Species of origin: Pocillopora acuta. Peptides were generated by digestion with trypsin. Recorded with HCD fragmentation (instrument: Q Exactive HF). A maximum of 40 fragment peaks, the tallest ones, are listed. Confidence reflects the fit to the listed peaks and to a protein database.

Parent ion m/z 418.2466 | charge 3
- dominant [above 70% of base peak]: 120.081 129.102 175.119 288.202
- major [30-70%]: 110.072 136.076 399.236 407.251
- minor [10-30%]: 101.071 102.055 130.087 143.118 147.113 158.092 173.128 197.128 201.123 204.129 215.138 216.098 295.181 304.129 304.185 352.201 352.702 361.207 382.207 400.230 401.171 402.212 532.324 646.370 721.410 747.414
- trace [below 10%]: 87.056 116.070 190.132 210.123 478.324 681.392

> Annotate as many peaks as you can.
175.119 y1 +R, 210.123 y3^2 +PF, 532.324 y4 +I, 646.370 y5 +N, 747.414 y6 +T, 407.251 b3 +RLH, 204.129 b3^2, 304.185 b5^2 +VT, 721.410 b6 +N, 361.207 b6^2, 158.092 y1-17, 402.212 y3-17, 295.181 b5-18^2, 352.201 b6-18^2, 173.128 internal-VT-28, 201.123 internal-VT, 216.098 internal-TN, 87.056 immonium N, 110.072 immonium H, 120.081 immonium F

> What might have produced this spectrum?
RLHVTNIPFR
Estimated confidence: 0.99

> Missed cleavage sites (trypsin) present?
Total missed: 1 (after R1).

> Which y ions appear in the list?
y1, y3, y4, y5 and y6.

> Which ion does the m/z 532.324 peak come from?
You are looking at y4 at m/z 532.324, which corresponds to the last 4 residues (IPFR), charge 1+.